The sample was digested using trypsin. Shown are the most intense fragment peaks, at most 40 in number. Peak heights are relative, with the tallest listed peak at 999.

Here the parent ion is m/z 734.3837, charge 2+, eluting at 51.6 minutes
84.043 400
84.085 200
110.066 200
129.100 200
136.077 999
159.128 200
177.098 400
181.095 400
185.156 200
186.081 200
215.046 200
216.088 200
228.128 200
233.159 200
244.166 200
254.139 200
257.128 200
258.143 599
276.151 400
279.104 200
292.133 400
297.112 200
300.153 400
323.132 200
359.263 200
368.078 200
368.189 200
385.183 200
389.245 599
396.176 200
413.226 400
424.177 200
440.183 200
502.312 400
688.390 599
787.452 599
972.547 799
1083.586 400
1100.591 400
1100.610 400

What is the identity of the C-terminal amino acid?
The residue is lysine (K).

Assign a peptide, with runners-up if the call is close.
GFYQGQVADLIEK
ID confidence: near certain
Other candidates: nothing close

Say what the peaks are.
136.077 imm. Y, 972.547 y9, 258.143 y2-H2O, 389.245 y3, 688.390 y6, 787.452 y7, 84.043 imm. E-H2O, 276.151 y2, 300.153 int ADL, 1083.586 y10-NH3, 1100.591 y10

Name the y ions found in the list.
y2, y3, y6, y7, y9 and y10.